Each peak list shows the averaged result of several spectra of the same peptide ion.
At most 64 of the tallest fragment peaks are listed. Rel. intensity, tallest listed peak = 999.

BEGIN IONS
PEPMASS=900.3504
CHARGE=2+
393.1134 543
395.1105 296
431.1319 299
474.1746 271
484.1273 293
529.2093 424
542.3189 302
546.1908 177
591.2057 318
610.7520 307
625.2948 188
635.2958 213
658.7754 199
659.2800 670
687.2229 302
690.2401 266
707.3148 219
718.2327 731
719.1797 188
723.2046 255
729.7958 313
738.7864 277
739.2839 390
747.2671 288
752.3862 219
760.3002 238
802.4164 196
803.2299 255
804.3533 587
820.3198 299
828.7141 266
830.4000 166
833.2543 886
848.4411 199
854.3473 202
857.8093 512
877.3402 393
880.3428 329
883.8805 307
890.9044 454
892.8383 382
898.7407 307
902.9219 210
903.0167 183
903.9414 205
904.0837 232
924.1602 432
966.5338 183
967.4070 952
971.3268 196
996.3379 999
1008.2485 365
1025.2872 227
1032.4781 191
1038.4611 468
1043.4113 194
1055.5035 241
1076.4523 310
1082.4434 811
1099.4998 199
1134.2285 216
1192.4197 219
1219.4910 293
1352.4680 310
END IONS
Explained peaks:
y6: 707.3148
y7: 804.3533
y8: 967.4070
y9: 1082.4434
y10: 1219.4910
y11(2+): 658.7754
y12(2+): 738.7864
b3: 484.1273
b5: 718.2327
b6: 833.2543
b7: 996.3379
b9: 1192.4197
b10: 1352.4680
y5-NH3: 591.2057
y12-H2O(2+): 729.7958
a5: 690.2401
y12(2+) iso1: 739.2839
Possible sequences:
* YC[Carbamidomethyl]C[Carbamidomethyl]PHDYPVC[Carbamidomethyl]DTGR (99%)
PTMs: carbamidomethylation on C2, carbamidomethylation on C3 and carbamidomethylation on C10
Monoisotopic mass: 1798.6862 Da
Intensity explained: 37%

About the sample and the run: Origin (species): Zea mays. Dissociation method: CID.